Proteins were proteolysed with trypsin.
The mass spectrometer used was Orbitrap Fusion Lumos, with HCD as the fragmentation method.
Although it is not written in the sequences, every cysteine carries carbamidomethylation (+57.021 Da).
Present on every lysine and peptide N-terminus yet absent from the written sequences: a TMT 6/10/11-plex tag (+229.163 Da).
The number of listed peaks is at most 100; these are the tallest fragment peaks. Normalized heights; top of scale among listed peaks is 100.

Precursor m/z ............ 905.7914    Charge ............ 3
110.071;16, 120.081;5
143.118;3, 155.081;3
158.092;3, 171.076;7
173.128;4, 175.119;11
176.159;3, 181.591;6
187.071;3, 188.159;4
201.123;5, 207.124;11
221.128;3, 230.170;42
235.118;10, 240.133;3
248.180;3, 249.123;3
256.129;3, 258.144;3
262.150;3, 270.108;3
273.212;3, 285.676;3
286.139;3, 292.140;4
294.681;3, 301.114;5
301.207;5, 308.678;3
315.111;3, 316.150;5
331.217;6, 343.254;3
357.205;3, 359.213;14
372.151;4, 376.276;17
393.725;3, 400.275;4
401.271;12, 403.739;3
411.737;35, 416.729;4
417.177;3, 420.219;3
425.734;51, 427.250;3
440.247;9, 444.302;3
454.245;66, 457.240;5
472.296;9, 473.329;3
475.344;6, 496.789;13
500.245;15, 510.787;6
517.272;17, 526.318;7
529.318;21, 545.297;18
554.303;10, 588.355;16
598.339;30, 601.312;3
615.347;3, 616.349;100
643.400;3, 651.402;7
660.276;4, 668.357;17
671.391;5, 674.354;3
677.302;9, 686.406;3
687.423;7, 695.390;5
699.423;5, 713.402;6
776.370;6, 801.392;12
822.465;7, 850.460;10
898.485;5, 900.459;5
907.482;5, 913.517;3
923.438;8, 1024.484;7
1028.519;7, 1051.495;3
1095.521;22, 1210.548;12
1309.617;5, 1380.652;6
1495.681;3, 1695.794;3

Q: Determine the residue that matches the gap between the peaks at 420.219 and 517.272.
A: Gap 97.053: proline (P), residue mass 97.053.

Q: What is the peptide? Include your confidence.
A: {"ELGSPHGISLDAVDATFVCPGTSR": "99%"}

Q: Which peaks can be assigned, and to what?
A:
110.071: imm(H)
120.081: imm(F)
155.081: internal PG
158.092: y1-17
173.128: internal IS-28
175.119: y1
187.071: internal DA
201.123: internal IS
207.124: internal PH-28
221.128: internal TF-28
230.170: whole tag
235.118: internal PH
240.133: internal LGS-18
249.123: internal TF
256.129: internal PGT
258.144: internal LGS
262.150: y2
286.139: internal DAV
292.140: internal PHG
315.111: internal CPG
316.150: internal SLD
331.217: a1
359.213: b1
416.729: b6-18^2
420.219: y4
425.734: b6^2
444.302: a2
454.245: b7^2
472.296: b2
500.245: y5-17
510.787: b8^2
517.272: y5
529.318: b3
545.297: b9-18^2
554.303: b9^2
588.355: a4
598.339: b4-18
616.349: b4
660.276: y6-17
668.357: b11^2
677.302: y6
695.390: b5-18
713.402: b5
776.370: y7
822.465: a6
850.460: b6
907.482: b7
923.438: y8
1024.484: y9
1095.521: y10
1210.548: y11
1309.617: y12
1380.652: y13
1495.681: y14
1695.794: y16

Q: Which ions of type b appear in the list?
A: b1, b2, b3, b4, b5, b6, b7, b8, b9 and b11.

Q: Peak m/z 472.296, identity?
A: That's b2 at m/z 472.296, in other words the first 2 residues (EL), charge 1+.

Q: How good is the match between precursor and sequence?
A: Against the calculated m/z of 905.7918, the error is -0.5 ppm.